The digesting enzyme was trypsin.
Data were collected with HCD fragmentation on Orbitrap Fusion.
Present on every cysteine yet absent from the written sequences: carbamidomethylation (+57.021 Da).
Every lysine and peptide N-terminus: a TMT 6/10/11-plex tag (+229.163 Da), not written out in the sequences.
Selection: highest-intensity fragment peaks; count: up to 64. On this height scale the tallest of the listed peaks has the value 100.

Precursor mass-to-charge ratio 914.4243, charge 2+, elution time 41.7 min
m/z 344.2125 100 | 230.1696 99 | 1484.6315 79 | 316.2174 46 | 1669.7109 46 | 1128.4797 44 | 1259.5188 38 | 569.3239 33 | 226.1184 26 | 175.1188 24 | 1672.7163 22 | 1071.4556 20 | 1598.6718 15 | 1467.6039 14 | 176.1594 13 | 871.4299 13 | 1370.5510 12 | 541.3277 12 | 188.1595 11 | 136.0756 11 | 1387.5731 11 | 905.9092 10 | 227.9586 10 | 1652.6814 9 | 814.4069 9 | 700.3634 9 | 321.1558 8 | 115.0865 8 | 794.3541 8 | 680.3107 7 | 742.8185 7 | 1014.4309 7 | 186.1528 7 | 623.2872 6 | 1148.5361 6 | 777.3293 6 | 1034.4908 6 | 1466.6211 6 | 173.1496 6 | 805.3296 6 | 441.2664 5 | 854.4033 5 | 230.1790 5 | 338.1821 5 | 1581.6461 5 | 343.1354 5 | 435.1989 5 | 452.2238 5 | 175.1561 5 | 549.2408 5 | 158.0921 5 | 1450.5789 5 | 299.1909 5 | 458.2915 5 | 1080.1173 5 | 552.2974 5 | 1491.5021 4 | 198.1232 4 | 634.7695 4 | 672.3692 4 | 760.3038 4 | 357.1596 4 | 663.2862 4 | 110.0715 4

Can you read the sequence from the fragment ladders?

Precursor m/z = 914.4243, charge = 2+, neutral mass = 1826.834 Da.

y ladder from the C-terminus, baseline water + proton = 19.018:
y1 175.1188: +156.1010 = R
y2 338.1821: +163.0633 = Y
y3 452.2238: +114.0417 = N
y5 623.2872: +171.0634 = a mass that would fit G + N
y6 680.3107: +57.0235 = G
y7 794.3541: +114.0434 = N
y9 1014.4309: +220.0768 = a mass that would fit G + Y
y10 1071.4556: +57.0247 = G
y11 1128.4797: +57.0241 = G
y12 1259.5188: +131.0391 = M
y13 1387.5731: +128.0543 = Q
y14 1484.6315: +97.0584 = P
Subtracting the last y ion from MH+: 343.21 = N with the terminal +229.16

b ladder, read from the N-terminal end, beginning with a proton (1.007):
b1 344.2125: +343.2052 = N with the terminal +229.16
b2 441.2664: +97.0539 = P
b3 569.3239: +128.0575 = Q
b4 700.3634: +131.0395 = M
b ion 814.4069: +114.0435 = possibly N, or G + G
b ion 871.4299: +57.0230 = G
b ion 1034.4908: +163.0609 = Y
b ion 1148.5361: +114.0453 = N

Together the steps give NPQMGGGYNG<gap 171.0634>NYR, with each open stretch written as its mass.

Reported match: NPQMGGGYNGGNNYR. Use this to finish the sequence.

The gap of 171.0634 is GN, calculated 171.064.
The whole peptide comes to 1826.832 Da, against 1826.834 measured.

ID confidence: 99%
Fragment annotation:
y1	175.1188
y2	338.1821
y3	452.2238
y5	623.2872
y6	680.3107
y7	794.3541
y9	1014.4309
y10	1071.4556
y11	1128.4797
y12	1259.5188
y13	1387.5731
y14	1484.6315
y14(2+)	742.8185
b1	344.2125
b2	441.2664
b3	569.3239
b4	700.3634
b6	814.4069
b7	871.4299
b8	1034.4908
b9	1148.5361
y1-NH3	158.0921
y2-NH3	321.1558
y3-NH3	435.1989
y4-NH3	549.2408
y6-NH3	663.2862
y7-NH3	777.3293
y13-NH3	1370.5510
y14-NH3	1467.6039
b3-NH3	552.2974
b7-NH3	854.4033
a1	316.2174
a3	541.3277
a4	672.3692
precursor-NH3(2+)	905.9092
int. PQ-CO	198.1232
int. PQ	226.1184
int. NGGN	343.1354
int. PQM	357.1596
imm Y	136.0756
whole tag	230.1696